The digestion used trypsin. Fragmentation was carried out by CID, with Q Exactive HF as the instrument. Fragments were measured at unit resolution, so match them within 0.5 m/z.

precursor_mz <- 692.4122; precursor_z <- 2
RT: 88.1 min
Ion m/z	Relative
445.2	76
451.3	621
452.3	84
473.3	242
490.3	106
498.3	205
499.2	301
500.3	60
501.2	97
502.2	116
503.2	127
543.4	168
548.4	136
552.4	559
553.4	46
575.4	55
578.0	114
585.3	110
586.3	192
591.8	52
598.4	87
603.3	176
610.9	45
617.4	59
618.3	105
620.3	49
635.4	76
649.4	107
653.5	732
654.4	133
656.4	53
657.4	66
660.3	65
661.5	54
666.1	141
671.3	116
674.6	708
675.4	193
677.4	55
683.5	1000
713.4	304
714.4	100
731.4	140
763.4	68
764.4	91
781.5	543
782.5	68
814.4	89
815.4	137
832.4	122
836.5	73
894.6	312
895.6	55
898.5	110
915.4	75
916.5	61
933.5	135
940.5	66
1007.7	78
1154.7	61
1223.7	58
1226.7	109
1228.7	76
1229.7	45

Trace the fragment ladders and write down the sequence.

The neutral mass calculated from the precursor m/z 692.4122 and charge 2+ is 1382.810 Da.

The y-ion series, read from the C-terminus, with a start of 19.018 (water plus a proton):
y1 451.3: +432.3 = K(+304.21)
y2 552.4: +101.1 = T
y3 653.5: +101.1 = T
y4 781.5: +128.0 = Q
y5 894.6: +113.1 = L/I
y6 1007.7: +113.1 = L/I
y7 1154.7: +147.0 = F
Difference between MH+ and the last y ion: 229.1 = a gap that may be D + N, or Q + T (this step gives no order)

b series, N-terminal residue first, counted from a proton (1.007):
b 490.3: +489.3 = a gap that may be G + K(+304.21) (this step gives no order)
b 603.3: +113.0 = L/I
b 731.4: +128.1 = Q
b 832.4: +101.0 = T
b 933.5: +101.1 = T
What is left from the last b ion to MH+ less water: 432.3 = K(+304.21)

Putting the steps together: {229.1}FLLQTTK[+304.2071]. This is not a full sequence. Each L may be isoleucine.

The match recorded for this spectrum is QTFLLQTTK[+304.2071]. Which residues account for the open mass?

- QT: calculated 229.106, observed 229.1
The whole peptide comes to 1382.809 Da, against 1382.810 measured.

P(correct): 99%
Assignments: 451.3 -> y1, 452.3 -> y1 isotope, 473.3 -> b4-NH3, 490.3 -> b4, 552.4 -> y2, 553.4 -> y2 isotope, 575.4 -> a5, 578.0 -> y7++, 585.3 -> b5-H2O, 586.3 -> b5-NH3, 603.3 -> b5, 635.4 -> y3-H2O, 653.5 -> y3, 654.4 -> y3 isotope, 683.5 -> precursor-H2O++, 713.4 -> b6-H2O, 731.4 -> b6, 763.4 -> y4-H2O, 764.4 -> y4-NH3, 781.5 -> y4, 782.5 -> y4 isotope, 814.4 -> b7-H2O, 815.4 -> b7-NH3, 832.4 -> b7, 894.6 -> y5, 895.6 -> y5 isotope, 915.4 -> b8-H2O, 933.5 -> b8, 1007.7 -> y6, 1154.7 -> y7